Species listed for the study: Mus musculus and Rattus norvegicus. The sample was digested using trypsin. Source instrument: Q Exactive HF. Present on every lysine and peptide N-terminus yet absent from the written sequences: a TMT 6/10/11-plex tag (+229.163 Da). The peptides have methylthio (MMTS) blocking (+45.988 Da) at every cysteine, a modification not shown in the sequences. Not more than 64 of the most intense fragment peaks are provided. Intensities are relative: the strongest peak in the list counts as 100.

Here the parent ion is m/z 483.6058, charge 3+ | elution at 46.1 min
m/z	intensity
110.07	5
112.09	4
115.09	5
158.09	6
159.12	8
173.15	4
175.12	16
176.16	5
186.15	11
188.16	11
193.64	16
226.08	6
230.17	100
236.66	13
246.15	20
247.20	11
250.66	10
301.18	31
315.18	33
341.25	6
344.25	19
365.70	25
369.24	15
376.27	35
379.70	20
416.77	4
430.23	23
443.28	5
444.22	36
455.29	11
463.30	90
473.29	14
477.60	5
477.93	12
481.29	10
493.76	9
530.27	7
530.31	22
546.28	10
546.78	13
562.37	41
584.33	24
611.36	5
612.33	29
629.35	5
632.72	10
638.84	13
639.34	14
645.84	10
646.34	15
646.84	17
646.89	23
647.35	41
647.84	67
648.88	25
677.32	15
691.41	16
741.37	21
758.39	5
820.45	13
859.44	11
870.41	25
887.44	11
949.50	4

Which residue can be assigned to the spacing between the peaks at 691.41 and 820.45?
A difference of 129.04 is observed; it matches glutamate (E), residue mass 129.04.

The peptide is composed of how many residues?
It has 8 residues.

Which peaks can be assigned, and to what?
y1 +K (376.27) | y2 +S (463.30) | y3 +V (562.37) | y4 +E (691.41) | y5 +E (820.45) | y6 +E (949.50) | b1++ +R (193.64) | b2++ +N (250.66) | b3 +E (629.35) | b3++ (315.18) | b4 +E (758.39) | b4++ (379.70) | b5 +E (887.44) | b5++ (444.22) | b6++ +V (493.76) | b3-NH3 (612.33) | b4-NH3 (741.37) | b5-NH3 (870.41) | a5 (859.44) | prec-H2O+++ (477.60) | prec-NH3+++ (477.93) | imm(R-NH3) (112.09) | tag ion (230.17)

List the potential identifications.
RNEEEVSK
Posterior probability: 99%

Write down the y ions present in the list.
y1, y2, y3, y4, y5 and y6.

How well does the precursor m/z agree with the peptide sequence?
The calculated m/z comes out at 483.6085, for an error of -5.6 ppm.

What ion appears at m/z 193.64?
For m/z 193.64, the assignment is b1++: the first residue (R), charge 2+.

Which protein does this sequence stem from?
Xin actin-binding repeat-containing protein 2 (Xirp2, Q71LX6, Rattus norvegicus), residues 76 to 83; the same sequence is also encoded elsewhere (other genes: 1).